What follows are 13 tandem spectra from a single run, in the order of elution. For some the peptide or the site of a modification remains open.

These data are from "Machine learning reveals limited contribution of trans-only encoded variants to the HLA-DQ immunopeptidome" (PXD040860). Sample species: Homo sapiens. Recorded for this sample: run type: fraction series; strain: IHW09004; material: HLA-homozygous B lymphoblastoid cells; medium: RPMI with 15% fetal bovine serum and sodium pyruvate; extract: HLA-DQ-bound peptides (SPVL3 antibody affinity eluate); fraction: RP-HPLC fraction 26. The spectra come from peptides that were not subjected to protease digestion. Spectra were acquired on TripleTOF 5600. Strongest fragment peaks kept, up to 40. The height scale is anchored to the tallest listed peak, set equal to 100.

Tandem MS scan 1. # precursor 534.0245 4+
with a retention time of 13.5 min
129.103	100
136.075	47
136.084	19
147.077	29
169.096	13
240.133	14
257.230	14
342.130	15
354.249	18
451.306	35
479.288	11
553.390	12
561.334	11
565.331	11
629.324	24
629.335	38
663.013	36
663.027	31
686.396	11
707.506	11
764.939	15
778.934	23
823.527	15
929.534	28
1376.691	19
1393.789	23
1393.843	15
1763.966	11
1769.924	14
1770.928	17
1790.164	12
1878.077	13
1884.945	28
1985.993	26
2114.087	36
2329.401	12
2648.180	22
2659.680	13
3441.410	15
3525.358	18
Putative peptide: KPKPNPNLLFSDVYQEM[+15.9949]P
Certainty: tentative, 60%
Could also be: -
Fragment ions: Imm-Y (136.075); b3 (354.249); b4 (451.306); b5 (565.331)

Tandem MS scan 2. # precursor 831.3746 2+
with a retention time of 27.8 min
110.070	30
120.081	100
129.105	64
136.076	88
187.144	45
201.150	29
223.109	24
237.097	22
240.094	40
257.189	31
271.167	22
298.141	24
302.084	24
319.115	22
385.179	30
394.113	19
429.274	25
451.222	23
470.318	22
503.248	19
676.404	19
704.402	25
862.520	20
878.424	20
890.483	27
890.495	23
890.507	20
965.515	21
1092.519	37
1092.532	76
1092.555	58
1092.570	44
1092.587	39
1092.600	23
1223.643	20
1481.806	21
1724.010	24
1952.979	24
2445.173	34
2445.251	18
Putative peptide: TLVRSFWSDMM[+15.9949]DSA
Certainty: tentative, 50%
Could also be: TLVRSFWSDM[+15.9949]MDSA - tentative, 40%
Protein match: Transmembrane protein 59 (TMEM59, Q9BXS4) | Location: 145-158
Fragment ions (first sequence): Imm-F (120.081); a2 (187.144); internal DMM[+15.9949] (394.113); b4 (470.318); a6 (676.404); b6 (704.402); b7 (890.483); b9 (1092.555)

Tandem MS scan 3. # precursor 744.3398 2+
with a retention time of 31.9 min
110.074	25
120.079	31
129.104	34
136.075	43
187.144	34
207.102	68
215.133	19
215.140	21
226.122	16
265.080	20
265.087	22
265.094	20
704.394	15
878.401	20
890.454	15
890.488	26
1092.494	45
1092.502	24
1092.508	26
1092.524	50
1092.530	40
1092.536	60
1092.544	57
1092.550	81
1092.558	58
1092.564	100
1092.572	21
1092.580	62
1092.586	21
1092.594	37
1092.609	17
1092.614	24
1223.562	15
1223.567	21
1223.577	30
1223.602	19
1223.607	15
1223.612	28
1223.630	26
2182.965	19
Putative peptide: TLVRSFWSDMMD
Certainty: fairly confident, 90%
Could also be: -
Modifications: none | Calculated monoisotopic mass: 1486.6585 Da | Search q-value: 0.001 | Protein match: Transmembrane protein 59 (TMEM59, Q9BXS4) | Location: 145-156
Fragment ions: Imm-F (120.079); a2 (187.144); b2 (215.140); y2 (265.087); b6 (704.394); b7 (890.488); b9 (1092.550); b10 (1223.577)

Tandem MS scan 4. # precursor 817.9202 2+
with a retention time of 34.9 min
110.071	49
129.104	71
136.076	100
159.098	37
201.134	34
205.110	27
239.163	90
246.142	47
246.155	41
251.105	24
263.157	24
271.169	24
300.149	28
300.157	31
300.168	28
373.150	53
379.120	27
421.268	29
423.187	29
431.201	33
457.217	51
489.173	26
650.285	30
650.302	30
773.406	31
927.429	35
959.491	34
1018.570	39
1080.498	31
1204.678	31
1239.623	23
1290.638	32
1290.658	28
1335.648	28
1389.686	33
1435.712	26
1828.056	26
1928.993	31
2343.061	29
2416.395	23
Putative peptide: GEIMWGYKDPLVNL
Certainty: fairly confident, 90%
Could also be: -
Modifications: none | Calculated monoisotopic mass: 1633.8174 Da | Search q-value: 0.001 | Protein match: Scavenger receptor class B member 1 (SCARB1, Q8WTV0) | Location: 177-190
Fragment ions: Imm-Y (136.076); y2 (246.142); b3 (300.157); b4 (431.201); y9 (1018.570); b9 (1080.498); y10 (1204.678); b11 (1290.638); y11 (1335.648); b12 (1389.686)

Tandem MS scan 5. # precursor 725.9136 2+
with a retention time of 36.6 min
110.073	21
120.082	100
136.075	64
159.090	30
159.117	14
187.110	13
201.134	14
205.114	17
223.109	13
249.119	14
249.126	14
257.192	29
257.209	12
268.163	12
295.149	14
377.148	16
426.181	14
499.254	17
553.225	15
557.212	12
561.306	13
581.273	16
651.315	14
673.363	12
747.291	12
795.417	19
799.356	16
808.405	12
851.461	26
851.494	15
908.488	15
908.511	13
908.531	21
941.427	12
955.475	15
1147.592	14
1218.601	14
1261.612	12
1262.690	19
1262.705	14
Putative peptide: IKMFFALGPVASVA
Certainty: tentative, 60%
Could also be: -
Fragment ions: Imm-F (120.082); b7 (851.494); b8 (908.511); b12 (1262.690)

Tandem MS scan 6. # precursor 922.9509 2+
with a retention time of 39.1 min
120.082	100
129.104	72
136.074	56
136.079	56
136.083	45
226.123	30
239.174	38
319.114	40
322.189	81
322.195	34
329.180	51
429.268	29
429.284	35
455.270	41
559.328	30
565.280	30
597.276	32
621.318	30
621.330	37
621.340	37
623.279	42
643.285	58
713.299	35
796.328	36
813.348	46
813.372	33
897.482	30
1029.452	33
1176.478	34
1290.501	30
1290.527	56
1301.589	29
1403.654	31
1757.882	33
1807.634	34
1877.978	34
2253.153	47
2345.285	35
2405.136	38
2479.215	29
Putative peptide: LNTLLNFTDNFDDFR
Certainty: confident, 99%
Could also be: -
Modifications: none | Calculated monoisotopic mass: 1843.8741 Da | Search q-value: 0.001 | Protein match: E3 ubiquitin-protein ligase RNF213 (RNF213, Q63HN8) | Location: 1375-1389
Fragment ions: Imm-F (120.082); y2 (322.189); b3 (329.180); y6-NH3 (796.328); y6 (813.348); y8 (1029.452); y9 (1176.478); y10 (1290.527); y11 (1403.654)

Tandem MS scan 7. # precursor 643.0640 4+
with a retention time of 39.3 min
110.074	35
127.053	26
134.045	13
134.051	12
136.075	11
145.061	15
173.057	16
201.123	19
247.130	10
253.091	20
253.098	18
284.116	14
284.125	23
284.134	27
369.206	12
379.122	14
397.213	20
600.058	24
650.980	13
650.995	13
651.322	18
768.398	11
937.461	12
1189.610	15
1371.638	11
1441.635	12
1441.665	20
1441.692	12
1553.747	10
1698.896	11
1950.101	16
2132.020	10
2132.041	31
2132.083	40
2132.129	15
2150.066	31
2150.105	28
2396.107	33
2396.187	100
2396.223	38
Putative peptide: GDPADIIHDFQRGLTAYHDISLD
Certainty: tentative, 60%
Could also be: -
Fragment ions: Imm-H (110.074); y1 (134.045); Imm-Y (136.075); a2 (145.061); b2 (173.057); y2 (247.130); y21 4+ (600.058); b14 2+ (768.398)

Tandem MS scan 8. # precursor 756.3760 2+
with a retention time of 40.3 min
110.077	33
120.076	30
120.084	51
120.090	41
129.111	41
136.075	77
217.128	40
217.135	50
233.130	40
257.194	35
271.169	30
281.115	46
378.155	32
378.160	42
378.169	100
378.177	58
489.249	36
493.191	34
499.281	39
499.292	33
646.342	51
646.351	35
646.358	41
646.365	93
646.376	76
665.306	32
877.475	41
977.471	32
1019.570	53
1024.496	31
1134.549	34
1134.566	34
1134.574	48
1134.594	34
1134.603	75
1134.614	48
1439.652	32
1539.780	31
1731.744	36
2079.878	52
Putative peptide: AGEKLFPYLDPFD
Certainty: fairly confident, 90%
Could also be: -
Modifications: none | Calculated monoisotopic mass: 1510.7344 Da | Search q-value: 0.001 | Protein match: Iduronate 2-sulfatase (IDS, P22304) | Location: 373-385
Fragment ions: Imm-F (120.084); Imm-Y (136.075); y2 (281.115); y3 (378.169); y4 (493.191); b5 (499.292); b6 (646.358); b9 (1019.570); b10 (1134.574)

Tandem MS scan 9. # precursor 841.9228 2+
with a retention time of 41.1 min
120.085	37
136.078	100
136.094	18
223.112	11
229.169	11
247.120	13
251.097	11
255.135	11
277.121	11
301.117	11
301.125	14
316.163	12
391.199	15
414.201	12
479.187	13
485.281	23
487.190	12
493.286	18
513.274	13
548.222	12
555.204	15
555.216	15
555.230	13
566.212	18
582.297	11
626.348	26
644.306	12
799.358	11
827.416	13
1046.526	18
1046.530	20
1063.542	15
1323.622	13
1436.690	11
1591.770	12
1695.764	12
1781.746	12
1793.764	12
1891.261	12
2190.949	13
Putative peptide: IVGDQISFADYNLLD
Certainty: fairly confident, 90%
Could also be: -
Modifications: none | Calculated monoisotopic mass: 1681.8199 Da | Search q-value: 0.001 | Protein match: Glutathione S-transferase P (GSTP1, P09211) | Location: 144-158
Fragment ions: Imm-Y (136.078); y2 (247.120); internal GDQ (301.117); internal YNL (391.199); internal GDQI (414.201); b5 (513.274); b6 (626.348); b10 (1046.526); b12 (1323.622); b13 (1436.690)

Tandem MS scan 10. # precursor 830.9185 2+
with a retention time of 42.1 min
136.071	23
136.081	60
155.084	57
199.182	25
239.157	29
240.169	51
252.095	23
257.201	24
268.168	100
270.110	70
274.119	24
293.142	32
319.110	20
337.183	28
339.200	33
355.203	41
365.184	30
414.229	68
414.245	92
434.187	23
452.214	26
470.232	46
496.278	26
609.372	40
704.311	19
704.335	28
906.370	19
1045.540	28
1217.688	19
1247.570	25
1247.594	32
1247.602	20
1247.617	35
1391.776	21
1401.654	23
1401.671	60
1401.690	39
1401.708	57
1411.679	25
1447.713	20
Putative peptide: LIDGPLSWYSDPGLAG
Certainty: fairly confident, 90%
Could also be: -
Modifications: none | Calculated monoisotopic mass: 1659.8144 Da | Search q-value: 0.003 | Protein match: Tumor necrosis factor ligand superfamily member 9 (TNFSF9, P41273) | Location: 102-117
Fragment ions: a2 (199.182); y5 (414.229); b5 (496.278); b6 (609.372); b9 (1045.540); b11 (1247.594); b13 (1401.671)

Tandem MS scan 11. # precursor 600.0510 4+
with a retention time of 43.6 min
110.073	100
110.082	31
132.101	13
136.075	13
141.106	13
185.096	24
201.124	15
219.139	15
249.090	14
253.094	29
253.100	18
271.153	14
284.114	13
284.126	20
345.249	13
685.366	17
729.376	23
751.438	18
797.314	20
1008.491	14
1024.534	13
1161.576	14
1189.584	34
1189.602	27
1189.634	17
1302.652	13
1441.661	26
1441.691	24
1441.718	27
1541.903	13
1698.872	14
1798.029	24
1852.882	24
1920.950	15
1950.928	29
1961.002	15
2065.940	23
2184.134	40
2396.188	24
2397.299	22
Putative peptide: DPADIIHDFQRGLTAYHDISL
Certainty: fairly confident, 90%
Could also be: -
Modifications: none | Calculated monoisotopic mass: 2396.1761 Da | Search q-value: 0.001 | Protein match: Integral membrane protein 2C (ITM2C, Q9NQX7) | Location: 140-160
Fragment ions: Imm-H (110.073); y1 (132.101); Imm-Y (136.075); a2 (185.096); y2-H2O (201.124); y2 (219.139); b3 (284.126); y6-H2O (729.376); b17 (1950.928); b18 (2065.940)

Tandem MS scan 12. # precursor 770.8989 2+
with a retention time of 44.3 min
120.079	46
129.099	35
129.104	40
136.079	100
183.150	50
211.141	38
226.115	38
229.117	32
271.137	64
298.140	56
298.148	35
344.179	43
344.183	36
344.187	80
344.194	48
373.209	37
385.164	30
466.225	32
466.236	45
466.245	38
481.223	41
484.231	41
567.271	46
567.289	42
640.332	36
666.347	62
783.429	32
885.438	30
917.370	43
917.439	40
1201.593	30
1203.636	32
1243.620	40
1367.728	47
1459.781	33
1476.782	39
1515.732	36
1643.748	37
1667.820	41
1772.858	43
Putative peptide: VPAESVTVWIDPLD
Certainty: tentative, 60%
Could also be: -
Fragment ions: y2-H2O (229.117); y3 (344.183); b5-H2O (466.225); b5 (484.231); b7-H2O (666.347); b8 (783.429)

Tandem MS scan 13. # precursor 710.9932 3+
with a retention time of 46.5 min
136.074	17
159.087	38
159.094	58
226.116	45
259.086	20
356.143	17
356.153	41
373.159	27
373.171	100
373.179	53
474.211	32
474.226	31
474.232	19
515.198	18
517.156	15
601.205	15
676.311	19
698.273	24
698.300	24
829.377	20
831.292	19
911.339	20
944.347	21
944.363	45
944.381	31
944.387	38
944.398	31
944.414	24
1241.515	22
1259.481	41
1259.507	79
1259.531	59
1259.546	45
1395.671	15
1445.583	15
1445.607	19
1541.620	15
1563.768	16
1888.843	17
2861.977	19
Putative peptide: LPDQDEMDLSDWLVTPQE
Certainty: fairly confident, 90%
Could also be: -
Modifications: none | Calculated monoisotopic mass: 2129.9463 Da | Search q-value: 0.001 | Protein match: Nuclear receptor coactivator 4 (NCOA4, Q13772) | Location: 293-310
Fragment ions: Imm-W (159.094); y3-NH3 (356.143); y3 (373.171); b6 (698.300); b8 (944.363); b11 (1259.507); b12 (1445.583)